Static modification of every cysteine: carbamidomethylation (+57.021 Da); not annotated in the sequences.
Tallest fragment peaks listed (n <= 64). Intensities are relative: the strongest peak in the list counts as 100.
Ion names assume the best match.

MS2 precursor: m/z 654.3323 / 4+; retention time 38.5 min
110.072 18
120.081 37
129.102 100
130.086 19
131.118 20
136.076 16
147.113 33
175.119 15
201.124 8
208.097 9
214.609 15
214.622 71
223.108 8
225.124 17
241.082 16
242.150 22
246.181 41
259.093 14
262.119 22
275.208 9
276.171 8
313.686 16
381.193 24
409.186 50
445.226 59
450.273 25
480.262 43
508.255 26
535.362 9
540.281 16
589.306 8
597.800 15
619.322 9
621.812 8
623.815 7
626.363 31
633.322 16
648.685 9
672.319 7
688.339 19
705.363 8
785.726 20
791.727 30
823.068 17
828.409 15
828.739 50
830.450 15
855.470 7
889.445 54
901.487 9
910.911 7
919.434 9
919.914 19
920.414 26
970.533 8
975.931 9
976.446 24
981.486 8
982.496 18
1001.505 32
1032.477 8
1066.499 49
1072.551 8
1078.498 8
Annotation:
mz,ion
147.113,y1
275.208,y2
535.362,y4
981.486,y8
1001.505,y17++
791.727,y20+++
242.150,b2
129.102,y1-H2O
130.086,y1-NH3
225.124,b2-NH3
110.072,H immonium
120.081,F immonium
Suggested sequence: IQEELSALRAEHQQDSEDLFKK, strong, 90%
Mods: none
Molecular formula: C112H180N32O40
Theoretical neutral mass: 2613.3035 Da
Intensity explained: 24%
Cleavages seen: 6 of 21
From protein: SUN domain-containing protein 2 (SUN2, Q9UH99)
Residues: 355-376
Observed mass: 2613.300 Da
Stretches of unproven order: I1-Q2, E3-L5, S6-Q14, D15-D18, L19-F20

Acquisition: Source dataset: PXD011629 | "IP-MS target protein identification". Conditions of this sample: material: SDS-PAGE gel band of immunoprecipitate; treatment: immunoprecipitation with monoclonal antibody; extract: antibody pull-down, in-gel digest. Digestion of the proteins employed trypsin. Ion dissociation was performed by HCD.